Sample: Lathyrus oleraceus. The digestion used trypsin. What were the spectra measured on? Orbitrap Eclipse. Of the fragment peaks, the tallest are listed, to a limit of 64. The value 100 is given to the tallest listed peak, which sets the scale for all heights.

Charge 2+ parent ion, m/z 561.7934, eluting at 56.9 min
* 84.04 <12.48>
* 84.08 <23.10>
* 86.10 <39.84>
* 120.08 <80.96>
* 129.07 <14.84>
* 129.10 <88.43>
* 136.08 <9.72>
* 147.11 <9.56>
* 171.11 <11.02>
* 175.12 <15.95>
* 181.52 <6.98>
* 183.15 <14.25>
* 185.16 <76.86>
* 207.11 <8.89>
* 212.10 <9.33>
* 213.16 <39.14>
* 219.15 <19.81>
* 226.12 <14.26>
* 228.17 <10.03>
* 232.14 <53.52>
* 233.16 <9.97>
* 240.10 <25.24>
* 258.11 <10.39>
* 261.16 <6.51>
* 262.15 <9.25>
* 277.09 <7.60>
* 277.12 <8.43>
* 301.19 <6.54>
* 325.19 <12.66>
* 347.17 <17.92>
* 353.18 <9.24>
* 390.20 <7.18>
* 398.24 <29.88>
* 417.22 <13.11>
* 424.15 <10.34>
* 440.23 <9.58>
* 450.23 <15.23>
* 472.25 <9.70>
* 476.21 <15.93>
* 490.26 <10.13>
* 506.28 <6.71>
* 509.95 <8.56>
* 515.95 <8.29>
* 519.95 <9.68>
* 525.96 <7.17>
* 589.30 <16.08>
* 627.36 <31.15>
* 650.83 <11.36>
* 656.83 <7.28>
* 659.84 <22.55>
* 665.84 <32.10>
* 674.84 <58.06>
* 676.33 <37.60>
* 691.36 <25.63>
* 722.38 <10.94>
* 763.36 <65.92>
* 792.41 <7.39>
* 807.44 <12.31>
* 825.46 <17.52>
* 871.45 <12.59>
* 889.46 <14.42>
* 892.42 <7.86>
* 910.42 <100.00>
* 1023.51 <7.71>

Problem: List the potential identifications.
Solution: VLFSSIEN[+0.9840]GR (very high)

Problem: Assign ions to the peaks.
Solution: 84.04 -> imm. E-H2O, 86.10 -> imm. L/I, 120.08 -> imm. F, 175.12 -> y1, 185.16 -> a2, 213.16 -> b2, 232.14 -> y2, 233.16 -> internal LF-CO, 261.16 -> internal LF, 347.17 -> y3, 476.21 -> y4, 589.30 -> y5, 676.33 -> y6, 763.36 -> y7, 892.42 -> y8-H2O, 910.42 -> y8, 1023.51 -> y9

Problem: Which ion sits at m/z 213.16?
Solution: At m/z 213.16: b2, corresponding to the first 2 residues (VL), charge 1+.

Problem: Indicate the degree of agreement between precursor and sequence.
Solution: Since the calculated m/z is 561.7931, the error works out to +0.5 ppm.

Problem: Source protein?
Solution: Peroxisome assembly protein 22 (KIW84_057376, A0A9D4X341, Pisum sativum), residues 211 to 220.